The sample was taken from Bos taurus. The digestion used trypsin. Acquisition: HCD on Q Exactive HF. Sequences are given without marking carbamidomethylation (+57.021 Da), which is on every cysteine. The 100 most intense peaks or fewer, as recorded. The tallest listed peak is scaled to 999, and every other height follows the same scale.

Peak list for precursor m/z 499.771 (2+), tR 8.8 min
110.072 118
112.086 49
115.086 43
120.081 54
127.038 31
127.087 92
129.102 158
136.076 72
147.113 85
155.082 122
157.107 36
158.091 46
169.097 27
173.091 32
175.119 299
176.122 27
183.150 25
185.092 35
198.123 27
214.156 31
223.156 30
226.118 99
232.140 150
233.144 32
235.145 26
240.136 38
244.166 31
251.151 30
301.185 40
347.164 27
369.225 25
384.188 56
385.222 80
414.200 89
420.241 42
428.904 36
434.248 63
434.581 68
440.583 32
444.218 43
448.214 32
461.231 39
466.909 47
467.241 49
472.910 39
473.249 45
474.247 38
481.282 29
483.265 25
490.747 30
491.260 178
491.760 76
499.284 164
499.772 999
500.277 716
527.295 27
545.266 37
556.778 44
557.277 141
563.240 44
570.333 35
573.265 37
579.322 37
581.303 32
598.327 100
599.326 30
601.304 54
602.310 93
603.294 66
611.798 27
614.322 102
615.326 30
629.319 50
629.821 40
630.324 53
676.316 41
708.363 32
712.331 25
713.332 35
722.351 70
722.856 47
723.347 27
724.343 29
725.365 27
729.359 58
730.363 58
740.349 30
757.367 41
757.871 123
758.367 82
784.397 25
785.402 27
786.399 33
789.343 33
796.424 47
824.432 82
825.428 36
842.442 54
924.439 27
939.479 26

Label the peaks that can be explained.
175.119 y1 +R, 614.322 y6, 729.359 y7 +D, 842.442 y8 +L, 385.222 b3 +RLD, 527.295 b5 +AA, 598.327 b6 +A, 824.432 b8 +PE, 157.107 y1-H2O, 158.091 y1-NH3, 384.188 y3-NH3, 712.331 y7-NH3, 581.303 b6-NH3, 570.333 a6, 491.260 precursor-NH3^2, 499.772 precursor^2, 240.136 AAP internal, 112.086 immonium R-NH3, 176.122 y1 iso1, 491.760 precursor-NH3^2 iso1, 500.277 precursor^2 iso1, 599.326 b6 iso1, 615.326 y6 iso1, 825.428 b8 iso1

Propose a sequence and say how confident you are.
#1 RLDAAAPER [firm]

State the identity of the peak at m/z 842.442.
Peak at m/z 842.442, assigned y8: the last 8 residues (LDAAAPER), charge 1+.

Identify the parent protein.
Chromosome 10 open reading frame 143 (A0AAA9T0B4), residues 29 to 37.